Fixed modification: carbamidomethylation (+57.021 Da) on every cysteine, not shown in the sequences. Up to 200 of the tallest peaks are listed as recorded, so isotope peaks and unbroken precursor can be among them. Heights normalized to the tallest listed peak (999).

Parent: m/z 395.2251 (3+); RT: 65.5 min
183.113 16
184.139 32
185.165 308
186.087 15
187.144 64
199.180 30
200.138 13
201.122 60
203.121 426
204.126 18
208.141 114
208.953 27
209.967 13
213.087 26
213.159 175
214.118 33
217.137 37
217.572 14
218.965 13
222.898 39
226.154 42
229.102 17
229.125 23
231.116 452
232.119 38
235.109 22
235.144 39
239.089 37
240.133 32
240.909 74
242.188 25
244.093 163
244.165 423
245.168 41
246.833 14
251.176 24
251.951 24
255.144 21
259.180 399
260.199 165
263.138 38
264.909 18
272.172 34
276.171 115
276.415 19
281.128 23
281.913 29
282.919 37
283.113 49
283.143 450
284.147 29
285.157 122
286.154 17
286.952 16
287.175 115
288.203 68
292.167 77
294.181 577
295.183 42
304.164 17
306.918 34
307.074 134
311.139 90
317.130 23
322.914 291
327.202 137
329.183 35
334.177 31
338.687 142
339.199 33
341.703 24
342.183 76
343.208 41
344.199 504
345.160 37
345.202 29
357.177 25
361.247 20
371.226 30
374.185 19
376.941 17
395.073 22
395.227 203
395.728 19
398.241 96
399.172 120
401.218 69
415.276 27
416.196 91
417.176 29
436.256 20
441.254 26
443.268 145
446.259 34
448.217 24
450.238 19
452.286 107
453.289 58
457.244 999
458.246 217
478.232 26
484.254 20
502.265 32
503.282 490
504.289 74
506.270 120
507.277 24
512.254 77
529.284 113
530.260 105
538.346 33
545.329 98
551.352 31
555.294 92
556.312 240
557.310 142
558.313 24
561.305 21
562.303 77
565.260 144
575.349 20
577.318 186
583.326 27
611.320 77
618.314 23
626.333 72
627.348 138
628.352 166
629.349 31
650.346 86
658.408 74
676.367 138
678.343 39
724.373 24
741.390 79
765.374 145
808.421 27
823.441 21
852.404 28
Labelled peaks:
| m/z | ion |
|---|---|
| 457.244 | y3 |
| 294.181 | y2 |
| 344.199 | b3 |
| 231.116 | b2 |
| 203.121 | a2 |
| 556.312 | y4 |
| 458.246 | y3 13C |
| 628.352 | b6 |
| 443.268 | b4 |
| 627.348 | y5 |
| 327.202 | internal LVN |
| 285.157 | internal VNA |
| 276.171 | y2-H2O |
| 398.241 | internal LVNA |
| 741.390 | y6 |
| 611.320 | b6-NH3 |
| 295.183 | y2 13C |
| 232.119 | b2 13C |
| 334.177 | internal AVY |
| 629.349 | b6 13C |
| 345.202 | b3 13C |
| 415.276 | a4 |
| 448.217 | internal NAVY |
| 229.125 | y3(2+) |
| 823.441 | y7-NH3 |
| 204.126 | a2 13C |
Call: MVLVNAVYFK (99%)
Calculated monoisotopic mass: 1182.6471 Da; Explained intensity: 37%; Backbone bonds with an ion: 7 of 9; Measured neutral mass: 1182.653 Da; Residues the ladder does not order: M1-V2, F9-K10

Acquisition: The sample originates from Homo sapiens. Sample conditions: material: exosomes (extracellular vesicles) from AML blasts; clinical group: acute myeloid leukemia; method: LC-MS/MS, Q Exactive. Fragmentation | HCD.